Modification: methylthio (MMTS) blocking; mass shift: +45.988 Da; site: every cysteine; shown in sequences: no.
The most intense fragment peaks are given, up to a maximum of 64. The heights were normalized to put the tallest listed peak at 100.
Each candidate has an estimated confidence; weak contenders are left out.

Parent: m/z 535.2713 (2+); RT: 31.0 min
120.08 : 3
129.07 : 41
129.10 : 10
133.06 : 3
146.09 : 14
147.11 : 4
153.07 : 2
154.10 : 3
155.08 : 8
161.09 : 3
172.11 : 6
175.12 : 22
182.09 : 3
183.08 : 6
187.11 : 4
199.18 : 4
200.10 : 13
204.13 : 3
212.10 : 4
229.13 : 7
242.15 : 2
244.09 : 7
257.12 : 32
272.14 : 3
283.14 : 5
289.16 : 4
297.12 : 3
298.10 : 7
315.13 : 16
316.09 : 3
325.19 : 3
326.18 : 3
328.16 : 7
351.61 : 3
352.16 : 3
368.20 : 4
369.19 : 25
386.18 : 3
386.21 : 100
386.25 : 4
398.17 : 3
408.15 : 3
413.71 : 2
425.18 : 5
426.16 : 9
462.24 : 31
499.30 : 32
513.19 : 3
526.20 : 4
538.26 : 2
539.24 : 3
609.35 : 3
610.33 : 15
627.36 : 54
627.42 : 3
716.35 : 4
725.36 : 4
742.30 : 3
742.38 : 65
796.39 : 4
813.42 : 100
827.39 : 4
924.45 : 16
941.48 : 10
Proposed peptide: GAQADQLPNR (prob. 99%)
Chemical formula: C43H72N16O16 | Monoisotopic mass: 1068.5312 Da | Error: -3.0 ppm | Share of listed intensity explained: 82% | Protein match: Nucleobase-ascorbate transporter 12 (AXG93_1433s1060, A0A176W8P5) | Residues: 94-103 | Measured neutral mass: 1068.528 Da | Residues whose order the peaks leave open: G1-A2
Peak labels: 129.07 b2 | 172.11 int(AQ-CO) | 175.12 y1 | 200.10 int(AQ) | 212.10 int(PN) | 229.13 a3 | 242.15 int(QL) | 244.09 int(DQ) | 257.12 b3 | 272.14 y2-NH3 | 289.16 y2 | 315.13 int(QAD) | 325.19 int(LPN) | 328.16 b4 | 368.20 y3-H2O | 369.19 y3-NH3 | 386.21 y3 | 425.18 b5-H2O | 426.16 b5-NH3 | 462.24 y8-H2O^2+ | 499.30 y4 | 610.33 y5-NH3 | 627.36 y5 | 725.36 y6-NH3 | 742.38 y6 | 796.39 y7-NH3 | 813.42 y7 | 924.45 y8-NH3 | 941.48 y8

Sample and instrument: The sample derives from Marchantia polymorpha. Peptides were generated by digestion with trypsin. These are HCD spectra acquired on Orbitrap Exploris 480.